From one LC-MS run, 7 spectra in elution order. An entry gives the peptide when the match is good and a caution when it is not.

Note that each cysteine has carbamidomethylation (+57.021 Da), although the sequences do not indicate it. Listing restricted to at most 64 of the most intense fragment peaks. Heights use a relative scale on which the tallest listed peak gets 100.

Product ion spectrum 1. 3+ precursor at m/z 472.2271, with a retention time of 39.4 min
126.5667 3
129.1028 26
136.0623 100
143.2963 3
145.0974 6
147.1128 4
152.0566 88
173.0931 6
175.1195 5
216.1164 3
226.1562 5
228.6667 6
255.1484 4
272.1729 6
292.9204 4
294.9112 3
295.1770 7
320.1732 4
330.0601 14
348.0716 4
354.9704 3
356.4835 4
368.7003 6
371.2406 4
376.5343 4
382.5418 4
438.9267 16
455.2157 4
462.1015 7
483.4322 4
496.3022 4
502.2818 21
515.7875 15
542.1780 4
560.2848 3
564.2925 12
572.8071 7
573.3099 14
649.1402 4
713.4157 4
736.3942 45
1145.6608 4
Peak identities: y1+ = 175.12; y2+ = 272.17; y3+ = 371.24; y4+ = 502.28; y5++ = 320.17; y6+ = 736.39; y6++ = 368.70; b2+ = 173.09; y2-NH3+ = 255.15; y9-H3PO4++ = 515.79; y10-H3PO4++ = 572.81; a2+ = 145.10
Top hit: ATNS[Phospho]PKPHMVPR [very strong]
Calculated mass: 1413.6588 Da
Species: Homo sapiens
Precursor neutral mass: 1413.659 Da

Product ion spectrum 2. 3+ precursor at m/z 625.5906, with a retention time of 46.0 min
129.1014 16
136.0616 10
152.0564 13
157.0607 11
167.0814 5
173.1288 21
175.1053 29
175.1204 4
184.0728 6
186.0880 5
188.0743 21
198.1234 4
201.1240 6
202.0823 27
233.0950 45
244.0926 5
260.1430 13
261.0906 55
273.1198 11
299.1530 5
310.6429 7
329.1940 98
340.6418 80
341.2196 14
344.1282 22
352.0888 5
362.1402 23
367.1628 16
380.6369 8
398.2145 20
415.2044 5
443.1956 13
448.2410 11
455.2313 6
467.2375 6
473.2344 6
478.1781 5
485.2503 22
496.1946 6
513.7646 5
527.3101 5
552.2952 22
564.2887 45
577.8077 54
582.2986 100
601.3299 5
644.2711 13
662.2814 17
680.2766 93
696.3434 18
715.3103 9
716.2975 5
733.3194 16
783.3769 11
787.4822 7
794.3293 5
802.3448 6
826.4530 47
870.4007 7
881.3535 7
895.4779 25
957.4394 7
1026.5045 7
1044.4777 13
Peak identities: y1+ = 175.12; y3+ = 329.19; y4+ = 496.19; y6+ = 680.28; y6++ = 340.64; y7+ = 794.33; y8+ = 881.35; b2+ = 261.09; b3+ = 362.14; b6+ = 662.28; b7+ = 733.32; y4-H3PO4+ = 398.21; y4-H2O+ = 478.18; y5-H3PO4+ = 485.25; y6-H3PO4+ = 582.30; y7-H3PO4+ = 696.34; y8-H3PO4+ = 783.38; y9-H3PO4+ = 870.40; y10-H3PO4+ = 957.44; y11-H3PO4+ = 1044.48; b3-H2O+ = 344.13; b4-H2O+ = 443.20; b6-H2O+ = 644.27; b7-H2O+ = 715.31; b7-NH3+ = 716.30; b8-H2O+ = 802.34; a2+ = 233.10; internal-TV-CO = 173.13; internal-SN-H2O = 184.07; internal-NA = 186.09; internal-TV = 201.12; internal-SN = 202.08; internal-SNA = 273.12; internal-PSS[Phospho] = 352.09
Top hit: METVSNASSSSNPSS[Phospho]PGR [very strong]
Calculated mass: 1873.7513 Da
Species: Homo sapiens
Precursor neutral mass: 1873.750 Da

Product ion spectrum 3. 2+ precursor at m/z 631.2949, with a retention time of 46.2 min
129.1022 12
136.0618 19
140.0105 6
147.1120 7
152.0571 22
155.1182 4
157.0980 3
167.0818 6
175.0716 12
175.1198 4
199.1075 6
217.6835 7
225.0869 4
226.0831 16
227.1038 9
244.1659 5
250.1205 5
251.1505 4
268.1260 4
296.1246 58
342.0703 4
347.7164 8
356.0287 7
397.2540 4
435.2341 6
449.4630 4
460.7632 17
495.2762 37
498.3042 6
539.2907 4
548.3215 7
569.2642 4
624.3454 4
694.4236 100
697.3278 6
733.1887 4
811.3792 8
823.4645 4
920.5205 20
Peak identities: y1+ = 147.11; y2+ = 244.17; y8+ = 920.52; y8++ = 460.76; b2+ = 175.07; b3+ = 342.07; y1-H2O+ = 129.10; y9-H3PO4++ = 495.28; internal-SIPH = 435.23
Top hit: SSS[Phospho]LSIPHEPK [strong]
Calculated mass: 1260.5751 Da
Species: Homo sapiens
Precursor neutral mass: 1260.575 Da

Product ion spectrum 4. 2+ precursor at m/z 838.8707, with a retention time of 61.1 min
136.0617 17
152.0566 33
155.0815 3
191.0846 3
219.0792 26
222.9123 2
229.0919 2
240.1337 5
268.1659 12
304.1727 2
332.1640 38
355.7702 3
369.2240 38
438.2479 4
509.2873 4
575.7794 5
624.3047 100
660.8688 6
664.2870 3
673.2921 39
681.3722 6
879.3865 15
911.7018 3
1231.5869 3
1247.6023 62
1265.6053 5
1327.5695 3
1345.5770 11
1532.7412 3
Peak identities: y3+ = 369.22; y12+ = 1345.58; y12++ = 673.29; b2+ = 219.08; b3+ = 332.16; y4-H3PO4+ = 438.25; y5-H3PO4+ = 509.29; y7-H3PO4+ = 681.37; y11-H3PO4++ = 575.78; y12-H3PO4+ = 1247.60; y12-H2O+ = 1327.57; y12-H3PO4++ = 624.30; y12-H2O++ = 664.29; b2-CH4SO+ = 155.08; b3-CH4SO+ = 268.17; a2+ = 191.08
Top hit: M[Oxidation]ALPPQEDATAS[Phospho]PPR [very strong]
Calculated mass: 1675.7277 Da
Species: Homo sapiens
Precursor neutral mass: 1675.727 Da

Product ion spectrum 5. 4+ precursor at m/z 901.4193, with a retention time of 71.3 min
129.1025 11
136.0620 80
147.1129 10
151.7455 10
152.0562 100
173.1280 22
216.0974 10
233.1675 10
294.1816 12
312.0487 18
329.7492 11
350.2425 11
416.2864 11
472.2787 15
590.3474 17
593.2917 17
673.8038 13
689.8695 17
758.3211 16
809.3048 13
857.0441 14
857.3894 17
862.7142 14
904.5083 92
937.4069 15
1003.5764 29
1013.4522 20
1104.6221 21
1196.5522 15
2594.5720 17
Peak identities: y1+ = 147.11; y4+ = 416.29; y6+ = 590.35; y9+ = 904.51; y10+ = 1003.58; y11+ = 1104.62; b14++ = 673.80; y1-H2O+ = 129.10; internal-GSA = 216.10
Top hit: MSHSSSGSASLSQVS[Phospho]PGKETDQTETVSVQSSVLGK [weak] or MSHSSSGSASLSQVSPGKET[Phospho]DQTETVSVQSSVLGK [very weak]
Precursor neutral mass: 3601.648 Da

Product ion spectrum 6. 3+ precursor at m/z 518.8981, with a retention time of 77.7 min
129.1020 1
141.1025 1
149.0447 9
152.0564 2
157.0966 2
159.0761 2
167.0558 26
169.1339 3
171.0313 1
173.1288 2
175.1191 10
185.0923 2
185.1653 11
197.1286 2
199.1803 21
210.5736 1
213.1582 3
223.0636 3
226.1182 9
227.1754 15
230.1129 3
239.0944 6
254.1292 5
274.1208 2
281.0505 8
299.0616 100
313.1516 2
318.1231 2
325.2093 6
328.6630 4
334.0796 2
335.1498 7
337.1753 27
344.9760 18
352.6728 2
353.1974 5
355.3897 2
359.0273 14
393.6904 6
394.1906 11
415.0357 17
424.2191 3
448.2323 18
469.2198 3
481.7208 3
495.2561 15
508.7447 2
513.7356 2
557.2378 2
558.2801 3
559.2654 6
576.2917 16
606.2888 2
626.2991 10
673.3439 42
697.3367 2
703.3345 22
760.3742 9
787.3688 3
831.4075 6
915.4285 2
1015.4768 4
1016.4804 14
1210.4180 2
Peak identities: y1+ = 175.12; y2+ = 335.15; y3+ = 448.23; y4+ = 576.29; y5+ = 673.34; y5++ = 337.18; y6+ = 760.37; y7+ = 831.41; b2+ = 185.09; y2-NH3+ = 318.12; y4-H2O+ = 558.28; y4-NH3+ = 559.27; y5-NH3++ = 328.66; y9-H2O+ = 1015.48; b3-H2O+ = 334.08; b5-H3PO4+ = 424.22; b6-H3PO4+ = 495.26; b7-H3PO4+ = 626.30; b8-H3PO4+ = 697.34; a2+ = 157.10; internal-AAM = 274.12; internal-SPQ = 313.15
Top hit: SPS[Phospho]VAAMASPQLCR [weak] or S[Phospho]PSVAAMASPQLCR [very weak]
Species: Homo sapiens
Precursor neutral mass: 1553.672 Da

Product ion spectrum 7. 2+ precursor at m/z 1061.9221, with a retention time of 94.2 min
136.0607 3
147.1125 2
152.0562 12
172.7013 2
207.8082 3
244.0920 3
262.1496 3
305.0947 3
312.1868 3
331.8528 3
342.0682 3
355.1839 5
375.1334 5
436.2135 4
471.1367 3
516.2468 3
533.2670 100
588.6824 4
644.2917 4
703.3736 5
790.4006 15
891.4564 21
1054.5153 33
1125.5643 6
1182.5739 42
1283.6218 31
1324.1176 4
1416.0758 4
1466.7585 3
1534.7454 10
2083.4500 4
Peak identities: y2+ = 262.15; y4+ = 436.21; y5+ = 533.27; y7+ = 703.37; y8+ = 790.40; y9+ = 891.46; y10+ = 1054.52; y11+ = 1125.56; y12+ = 1182.57; y13+ = 1283.62; b3+ = 342.07; y5-NH3+ = 516.25; b3-H3PO4+ = 244.09; b4-H3PO4+ = 375.13
Top hit: SSS[Phospho]MS[Phospho]SLTGAYTSGIPSSSR [very weak] or SSS[Phospho]MSS[Phospho]LTGAYTSGIPSSSR [very weak] or SS[Phospho]SMS[Phospho]SLTGAYTSGIPSSSR [very weak] or SS[Phospho]SMSS[Phospho]LTGAYTSGIPSSSR [very weak]
Precursor neutral mass: 2121.830 Da

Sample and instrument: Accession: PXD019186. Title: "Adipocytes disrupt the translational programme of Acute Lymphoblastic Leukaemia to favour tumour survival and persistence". Taxon: Homo sapiens. The study asks how bone marrow adipocytes change the signalling of acute lymphoblastic leukaemia cells. Nalm-6 cells were co-cultured with 3T3-L1 adipocytes or pre-adipocytes for 24 or 72 h, then profiled by label-free phosphoproteomics. There were two biological replicates per condition, each injected twice. The sample: strain: Nalm-6; material: leukaemia cells isolated from co-culture; health: acute lymphoblastic leukaemia; medium: RPMI 1640 with 10% FBS; extract: phosphopeptides (TiO2 enrichment). Proteins were proteolysed with trypsin. Measurements were performed with Q Exactive as the instrument.